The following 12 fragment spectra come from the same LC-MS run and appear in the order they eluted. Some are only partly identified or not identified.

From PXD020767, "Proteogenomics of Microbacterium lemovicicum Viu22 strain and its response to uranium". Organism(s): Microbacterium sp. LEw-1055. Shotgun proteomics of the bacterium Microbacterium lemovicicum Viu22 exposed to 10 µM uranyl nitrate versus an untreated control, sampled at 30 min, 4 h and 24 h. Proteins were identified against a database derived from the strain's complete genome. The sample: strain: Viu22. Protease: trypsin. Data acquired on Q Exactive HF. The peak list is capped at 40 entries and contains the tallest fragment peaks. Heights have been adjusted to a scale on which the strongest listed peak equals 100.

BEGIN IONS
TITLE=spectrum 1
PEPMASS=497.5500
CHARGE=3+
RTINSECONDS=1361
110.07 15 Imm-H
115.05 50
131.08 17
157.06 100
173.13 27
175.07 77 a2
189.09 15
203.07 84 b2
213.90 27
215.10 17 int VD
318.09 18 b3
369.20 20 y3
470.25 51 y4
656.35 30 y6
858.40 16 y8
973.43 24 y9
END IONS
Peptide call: SDDTVDSDSVTHGR
Confidence in the match: secure

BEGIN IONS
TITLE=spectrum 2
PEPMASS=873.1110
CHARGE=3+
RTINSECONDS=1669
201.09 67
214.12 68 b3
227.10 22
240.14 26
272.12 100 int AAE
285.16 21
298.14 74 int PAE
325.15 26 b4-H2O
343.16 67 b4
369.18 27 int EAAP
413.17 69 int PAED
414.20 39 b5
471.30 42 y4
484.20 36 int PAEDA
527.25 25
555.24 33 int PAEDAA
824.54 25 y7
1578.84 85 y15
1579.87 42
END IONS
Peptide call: AAAEAAPAEDAAPAADEAEAPKKPARK
Confidence in the match: uncertain

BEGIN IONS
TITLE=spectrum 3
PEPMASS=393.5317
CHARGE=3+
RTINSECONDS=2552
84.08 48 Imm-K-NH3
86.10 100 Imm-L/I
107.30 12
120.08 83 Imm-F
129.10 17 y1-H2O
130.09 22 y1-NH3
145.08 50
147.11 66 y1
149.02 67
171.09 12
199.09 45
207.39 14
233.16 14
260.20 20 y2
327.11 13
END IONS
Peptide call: DRDGNDVFLK
Confidence in the match: uncertain

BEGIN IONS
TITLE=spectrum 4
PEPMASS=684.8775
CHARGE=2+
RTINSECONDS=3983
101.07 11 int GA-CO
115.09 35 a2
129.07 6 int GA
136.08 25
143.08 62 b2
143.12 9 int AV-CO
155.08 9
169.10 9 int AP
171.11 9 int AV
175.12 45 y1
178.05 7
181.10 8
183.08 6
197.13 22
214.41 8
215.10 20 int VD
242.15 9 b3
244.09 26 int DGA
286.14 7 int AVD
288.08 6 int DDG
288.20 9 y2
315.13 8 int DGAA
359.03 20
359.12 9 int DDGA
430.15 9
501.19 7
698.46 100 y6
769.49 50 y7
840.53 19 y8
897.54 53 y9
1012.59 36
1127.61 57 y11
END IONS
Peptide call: AAVDDGAAPTVILR
Confidence in the match: secure

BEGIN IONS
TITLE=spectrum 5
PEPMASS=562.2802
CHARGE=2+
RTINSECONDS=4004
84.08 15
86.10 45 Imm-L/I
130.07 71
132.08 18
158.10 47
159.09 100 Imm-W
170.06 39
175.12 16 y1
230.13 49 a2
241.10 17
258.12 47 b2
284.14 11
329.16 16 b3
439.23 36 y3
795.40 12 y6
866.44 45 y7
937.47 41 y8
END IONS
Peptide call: WAALQDYTR
Confidence in the match: secure

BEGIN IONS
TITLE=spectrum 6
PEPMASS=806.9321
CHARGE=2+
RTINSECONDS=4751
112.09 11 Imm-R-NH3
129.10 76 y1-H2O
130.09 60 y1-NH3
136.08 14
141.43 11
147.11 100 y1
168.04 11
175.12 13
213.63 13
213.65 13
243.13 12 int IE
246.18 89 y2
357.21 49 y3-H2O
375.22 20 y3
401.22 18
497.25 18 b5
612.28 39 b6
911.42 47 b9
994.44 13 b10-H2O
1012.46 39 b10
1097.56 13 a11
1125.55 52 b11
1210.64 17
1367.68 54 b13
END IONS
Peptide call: AGRPDDAIDTLIEVK
Confidence in the match: secure

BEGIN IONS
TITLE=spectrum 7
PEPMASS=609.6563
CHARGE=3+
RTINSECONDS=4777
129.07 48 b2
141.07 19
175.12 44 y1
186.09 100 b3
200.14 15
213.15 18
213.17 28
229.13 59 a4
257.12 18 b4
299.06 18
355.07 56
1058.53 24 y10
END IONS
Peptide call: AGGALSGVRPDDLAAVAMR
Confidence in the match: probable

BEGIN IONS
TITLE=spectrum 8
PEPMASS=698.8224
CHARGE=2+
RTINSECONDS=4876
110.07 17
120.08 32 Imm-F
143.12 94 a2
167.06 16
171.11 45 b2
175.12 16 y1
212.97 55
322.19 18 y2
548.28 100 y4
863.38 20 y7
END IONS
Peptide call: GLESFAEDPEFR
Confidence in the match: probable

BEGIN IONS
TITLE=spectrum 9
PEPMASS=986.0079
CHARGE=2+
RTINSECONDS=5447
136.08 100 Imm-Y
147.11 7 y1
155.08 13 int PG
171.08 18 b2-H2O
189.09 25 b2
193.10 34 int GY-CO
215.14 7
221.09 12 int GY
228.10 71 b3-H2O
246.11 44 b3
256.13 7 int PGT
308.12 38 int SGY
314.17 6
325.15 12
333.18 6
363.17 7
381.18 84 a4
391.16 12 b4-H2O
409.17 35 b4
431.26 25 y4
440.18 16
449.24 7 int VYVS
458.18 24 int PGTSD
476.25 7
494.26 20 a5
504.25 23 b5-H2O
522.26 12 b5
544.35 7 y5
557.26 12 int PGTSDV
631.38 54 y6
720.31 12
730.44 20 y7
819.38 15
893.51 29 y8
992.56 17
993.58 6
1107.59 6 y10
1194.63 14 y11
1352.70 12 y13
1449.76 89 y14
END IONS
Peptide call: TSGYLPGTSDVYVSLGQVK
Confidence in the match: secure

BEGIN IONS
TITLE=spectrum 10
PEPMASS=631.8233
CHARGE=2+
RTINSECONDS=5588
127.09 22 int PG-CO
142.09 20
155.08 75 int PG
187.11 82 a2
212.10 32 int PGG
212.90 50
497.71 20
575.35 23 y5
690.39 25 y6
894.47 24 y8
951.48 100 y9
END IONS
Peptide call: DVPGGFDLSSLR
Confidence in the match: probable

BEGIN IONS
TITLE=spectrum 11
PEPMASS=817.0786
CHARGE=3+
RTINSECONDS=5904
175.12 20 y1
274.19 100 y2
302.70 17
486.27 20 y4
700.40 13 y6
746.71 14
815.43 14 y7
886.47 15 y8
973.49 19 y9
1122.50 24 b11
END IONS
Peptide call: GIELHEADDAALAGISADLTPDVR
Confidence in the match: probable

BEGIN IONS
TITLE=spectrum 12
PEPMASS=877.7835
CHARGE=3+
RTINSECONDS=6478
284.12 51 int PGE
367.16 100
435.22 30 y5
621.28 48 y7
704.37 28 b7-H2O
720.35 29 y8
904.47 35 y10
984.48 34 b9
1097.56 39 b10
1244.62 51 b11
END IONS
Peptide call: EVIHGVSFDIFPGETVAIVGESGSGK
Confidence in the match: probable